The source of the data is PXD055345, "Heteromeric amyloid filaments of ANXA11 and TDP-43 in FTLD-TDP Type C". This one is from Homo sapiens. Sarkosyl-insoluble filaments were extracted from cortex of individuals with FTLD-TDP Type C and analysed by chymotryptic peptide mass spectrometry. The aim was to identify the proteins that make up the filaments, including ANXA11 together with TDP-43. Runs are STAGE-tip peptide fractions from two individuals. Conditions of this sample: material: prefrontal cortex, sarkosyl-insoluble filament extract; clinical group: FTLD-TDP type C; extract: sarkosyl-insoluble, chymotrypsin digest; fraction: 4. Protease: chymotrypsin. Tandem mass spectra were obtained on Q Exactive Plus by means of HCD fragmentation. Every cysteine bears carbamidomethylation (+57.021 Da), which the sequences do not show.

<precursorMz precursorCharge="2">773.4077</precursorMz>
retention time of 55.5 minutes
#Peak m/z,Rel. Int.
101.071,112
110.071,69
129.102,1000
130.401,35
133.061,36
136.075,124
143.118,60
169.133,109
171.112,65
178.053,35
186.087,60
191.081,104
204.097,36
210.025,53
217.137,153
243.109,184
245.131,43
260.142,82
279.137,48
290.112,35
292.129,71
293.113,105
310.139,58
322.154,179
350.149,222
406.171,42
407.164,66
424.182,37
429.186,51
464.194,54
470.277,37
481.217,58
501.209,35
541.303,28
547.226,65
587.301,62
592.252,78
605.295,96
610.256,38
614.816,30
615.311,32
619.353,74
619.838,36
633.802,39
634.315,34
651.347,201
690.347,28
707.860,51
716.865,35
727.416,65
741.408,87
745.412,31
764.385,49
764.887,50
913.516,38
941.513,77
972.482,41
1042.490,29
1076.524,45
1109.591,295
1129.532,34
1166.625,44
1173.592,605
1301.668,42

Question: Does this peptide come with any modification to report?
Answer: Yes. Modification entry: oxidation on M13.

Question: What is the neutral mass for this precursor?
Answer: That works out to 1544.801 Da: (m/z − 1.00728) × 2.

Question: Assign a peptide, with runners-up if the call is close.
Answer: LMKPSERVPGATM[+15.9949]L
How sure: high, 99%
Runners-up: nothing close

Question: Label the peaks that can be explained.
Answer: 217.137 -> a2, 245.131 -> b2, 279.137 -> y2, 470.277 -> b4, 587.301 -> y11++, 605.295 -> y6, 651.347 -> y12++, 707.860 -> b13++, 716.865 -> y13++, 741.408 -> prec-CH4SO++, 764.887 -> prec-NH3++, 941.513 -> b8, 972.482 -> y9-NH3, 1076.524 -> y10, 1109.591 -> y11-CH4SO, 1166.625 -> b11, 1173.592 -> y11, 1301.668 -> y12

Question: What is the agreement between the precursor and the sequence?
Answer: The error is -3.0 ppm, given a calculated m/z of 773.4100.

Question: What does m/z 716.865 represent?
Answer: mz=716.865; ion=y13++; description=the last 13 residues (MKPSERVPGATML), charge 2+